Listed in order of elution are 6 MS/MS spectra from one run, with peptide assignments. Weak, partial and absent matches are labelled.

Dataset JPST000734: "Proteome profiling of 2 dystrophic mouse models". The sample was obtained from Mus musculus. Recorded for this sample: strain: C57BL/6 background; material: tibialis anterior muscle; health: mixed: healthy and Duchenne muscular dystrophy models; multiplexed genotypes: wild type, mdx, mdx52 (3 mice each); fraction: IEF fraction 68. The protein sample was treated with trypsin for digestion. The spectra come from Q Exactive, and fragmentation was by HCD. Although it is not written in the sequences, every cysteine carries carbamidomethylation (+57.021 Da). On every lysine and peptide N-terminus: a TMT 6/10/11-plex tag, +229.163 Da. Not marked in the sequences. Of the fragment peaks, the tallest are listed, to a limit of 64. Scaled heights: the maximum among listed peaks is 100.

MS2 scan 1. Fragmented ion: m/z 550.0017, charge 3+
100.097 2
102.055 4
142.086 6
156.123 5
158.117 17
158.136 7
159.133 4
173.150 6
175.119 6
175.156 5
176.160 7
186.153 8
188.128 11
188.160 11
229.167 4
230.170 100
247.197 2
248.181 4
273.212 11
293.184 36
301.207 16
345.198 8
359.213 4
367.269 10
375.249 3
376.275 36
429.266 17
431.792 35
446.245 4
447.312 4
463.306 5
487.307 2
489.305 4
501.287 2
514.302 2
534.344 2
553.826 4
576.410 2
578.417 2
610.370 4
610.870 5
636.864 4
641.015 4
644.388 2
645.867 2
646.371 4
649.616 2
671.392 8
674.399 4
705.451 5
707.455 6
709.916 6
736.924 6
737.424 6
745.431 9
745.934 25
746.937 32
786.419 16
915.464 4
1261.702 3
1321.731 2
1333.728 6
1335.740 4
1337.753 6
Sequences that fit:
1. AQLEN[Deamidated]EKK [99%]
Modifications: deamidation on N5
Protein's organism: Mus musculus
Neutral mass: 1646.983 Da
Assignments: 230.17: whole tag, 376.28: y1, 431.79: y3++, 429.27: b2, 301.21: b1, 786.42: b5, 273.21: a1, 367.27: y2++, 671.39: b4, 610.87: y6++ M+1, 102.06: immonium E, 636.86: b7++, 674.40: y7++, 553.83: y5++, 610.37: y6++, 489.31: y4++, 915.46: b6

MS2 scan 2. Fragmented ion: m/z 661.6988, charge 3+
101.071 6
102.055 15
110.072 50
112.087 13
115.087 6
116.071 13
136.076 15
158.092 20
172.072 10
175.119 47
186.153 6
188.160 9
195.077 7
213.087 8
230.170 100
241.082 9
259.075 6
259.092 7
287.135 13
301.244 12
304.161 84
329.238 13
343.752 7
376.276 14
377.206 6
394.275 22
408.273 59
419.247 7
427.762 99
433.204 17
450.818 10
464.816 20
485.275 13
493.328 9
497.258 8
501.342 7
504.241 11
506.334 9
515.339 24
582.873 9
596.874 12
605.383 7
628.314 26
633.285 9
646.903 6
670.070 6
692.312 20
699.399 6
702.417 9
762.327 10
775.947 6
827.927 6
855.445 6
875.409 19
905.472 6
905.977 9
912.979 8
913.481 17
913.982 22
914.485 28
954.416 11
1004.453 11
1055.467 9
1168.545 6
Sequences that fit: none found
Neutral mass: 1982.075 Da

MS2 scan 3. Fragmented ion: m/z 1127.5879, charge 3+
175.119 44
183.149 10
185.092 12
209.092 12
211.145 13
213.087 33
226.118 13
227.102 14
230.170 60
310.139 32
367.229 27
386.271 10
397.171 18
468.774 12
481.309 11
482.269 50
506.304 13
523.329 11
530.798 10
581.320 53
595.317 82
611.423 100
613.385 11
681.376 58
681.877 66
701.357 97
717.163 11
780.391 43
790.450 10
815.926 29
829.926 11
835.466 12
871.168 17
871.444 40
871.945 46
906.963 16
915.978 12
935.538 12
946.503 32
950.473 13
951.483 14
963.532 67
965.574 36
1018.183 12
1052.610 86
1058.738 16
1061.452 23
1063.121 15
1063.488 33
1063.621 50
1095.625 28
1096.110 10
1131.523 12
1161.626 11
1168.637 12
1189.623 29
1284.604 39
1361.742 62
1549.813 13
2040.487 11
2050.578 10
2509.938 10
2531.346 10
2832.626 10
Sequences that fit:
1. HRGPSAQPEPDTGVTASTPPDSPQEPLLLR with an M+1 precursor [99%]
Modifications: only the fixed ones
Protein's organism: Mus musculus
Neutral mass: 3379.742 Da (M+1 peak)
Assignments: 611.42: y5, 701.36: b11++, 1052.61: y9, 595.32: b9++, 963.53: b7, 681.88: y12++ M+1, 1361.74: y12, 230.17: whole tag, 681.38: y12++, 482.27: b7++, 871.95: b15-H2O++ M+1, 175.12: y1, 780.39: b13++, 871.44: b15-H2O++, 965.57: y8, 213.09: int. PD, 946.50: b7-NH3, 310.14: int. PPD, 1189.62: b9, 367.23: b1, 397.17: int. PPDS, 906.96: b16-H2O++, 227.10: int. PE, 1549.81: y14, 226.12: int. QP, 211.15: int. PL, 950.47: b17-H2O++, 506.30: b2-NH3, 935.54: a7, 185.09: int. PS, 209.09: int. PE-H2O, 835.47: b6, 829.93: b14++, 1161.63: a9, 523.33: b2, 530.80: b8++, 183.15: int. PL-CO

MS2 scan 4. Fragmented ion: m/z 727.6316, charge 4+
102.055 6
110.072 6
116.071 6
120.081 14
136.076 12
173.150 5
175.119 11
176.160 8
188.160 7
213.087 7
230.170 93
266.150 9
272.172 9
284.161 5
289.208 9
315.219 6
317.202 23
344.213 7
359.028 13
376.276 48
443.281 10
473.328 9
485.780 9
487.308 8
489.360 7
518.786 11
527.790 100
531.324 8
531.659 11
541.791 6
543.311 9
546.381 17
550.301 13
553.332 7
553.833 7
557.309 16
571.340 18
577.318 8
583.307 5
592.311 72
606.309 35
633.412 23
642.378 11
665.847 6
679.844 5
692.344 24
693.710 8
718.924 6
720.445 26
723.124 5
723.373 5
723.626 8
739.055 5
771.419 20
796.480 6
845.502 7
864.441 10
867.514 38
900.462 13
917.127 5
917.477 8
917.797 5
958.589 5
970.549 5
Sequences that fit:
1. SPYDCSNFDKEFLSEKPR with an M+1 precursor [98%]
Modifications: only the fixed ones
Protein's organism: Mus musculus
Neutral mass: 2906.497 Da (M+1 peak)
Assignments: 230.17: whole tag, 692.34: b4, 317.20: b1, 120.08: immonium F, 136.08: immonium Y, 531.66: y9+++ M+1, 175.12: y1, 289.21: a1, 272.17: y2, 531.32: y9+++, 723.63: parent-NH3++++ M+2, 577.32: b3, 553.83: y7++ M+1, 845.50: y5, 553.33: y7++, 796.48: y9++, 315.22: y3++, 102.06: immonium E, 958.59: y6, 739.06: y14+++, 723.37: parent-NH3++++ M+1, 723.12: parent-NH3++++

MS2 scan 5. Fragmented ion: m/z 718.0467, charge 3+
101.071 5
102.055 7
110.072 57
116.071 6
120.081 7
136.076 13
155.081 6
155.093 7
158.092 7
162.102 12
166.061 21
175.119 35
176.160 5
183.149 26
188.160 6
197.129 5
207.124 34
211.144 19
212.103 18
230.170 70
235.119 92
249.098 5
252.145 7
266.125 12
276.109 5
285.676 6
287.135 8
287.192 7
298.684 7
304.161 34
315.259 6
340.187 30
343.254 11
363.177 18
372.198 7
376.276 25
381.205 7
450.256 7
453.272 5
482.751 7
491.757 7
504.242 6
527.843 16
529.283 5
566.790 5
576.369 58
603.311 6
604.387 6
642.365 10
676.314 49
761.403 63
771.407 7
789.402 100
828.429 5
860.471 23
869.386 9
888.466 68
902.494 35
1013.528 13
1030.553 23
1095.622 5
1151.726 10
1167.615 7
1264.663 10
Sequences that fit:
1. GYD[Dehydrated]ELVPHQISVVAEER [80%]
2. GYDE[Dehydrated]LVPHQISVVAEER [10%]
The fragments leave the site open.
Protein's organism: Mus musculus
Neutral mass: 2151.118 Da
Assignments, assuming the first: 789.40: b5, 235.12: int. PH, 230.17: whole tag, 888.47: b6, 761.40: a5, 110.07: immonium H, 676.31: b4, 902.49: y8, 175.12: y1, 207.12: int. PH-CO, 304.16: y2, 1030.55: y9, 860.47: b14++, 363.18: int. PHQ, 136.08: immonium Y, 1013.53: y9-NH3, 266.13: int. HQ, 1264.66: y11, 287.14: y2-NH3, 158.09: y1-NH3, 771.41: y7-H2O, 450.26: b2, 287.19: b1, 1167.62: y10, 102.06: immonium E, 504.24: y4, 603.31: y5, 101.07: immonium Q, 197.13: int. VP

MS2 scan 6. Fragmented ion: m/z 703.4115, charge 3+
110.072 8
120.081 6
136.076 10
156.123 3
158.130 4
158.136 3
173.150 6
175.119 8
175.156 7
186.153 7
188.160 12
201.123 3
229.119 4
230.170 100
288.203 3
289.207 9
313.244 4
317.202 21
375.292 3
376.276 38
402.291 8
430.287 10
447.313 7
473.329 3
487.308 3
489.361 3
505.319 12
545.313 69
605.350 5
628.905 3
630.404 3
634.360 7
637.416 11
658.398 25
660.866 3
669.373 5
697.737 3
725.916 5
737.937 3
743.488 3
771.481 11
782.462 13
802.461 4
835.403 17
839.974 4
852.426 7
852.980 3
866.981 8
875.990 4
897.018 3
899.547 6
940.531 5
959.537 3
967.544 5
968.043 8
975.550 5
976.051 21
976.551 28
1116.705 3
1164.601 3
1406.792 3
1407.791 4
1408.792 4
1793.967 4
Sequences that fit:
1. SIDLIQKW[Dioxidation]EEK [90%]
Modifications: dioxidation on W8
Protein's organism: Mus musculus
Neutral mass: 2107.213 Da
Assignments: 230.17: whole tag, 545.31: b3, 376.28: y1, 658.40: b4, 317.20: b1, 835.40: y4-NH3, 782.46: y8++, 505.32: y2, 771.48: b5, 430.29: b2, 289.21: a1, 402.29: a2, 866.98: b10++, 852.43: y4, 634.36: y3, 899.55: b6, 669.37: y6++, 725.92: y7++, 605.35: y5++, 802.46: b9++, 839.97: y9++, 229.12: int. ID, 628.91: b7++, 201.12: int. ID-CO, 660.87: y6-NH3++, 737.94: b8++, 743.49: a5, 487.31: y2-H2O, 630.40: a4, 697.74: parent-NH3+++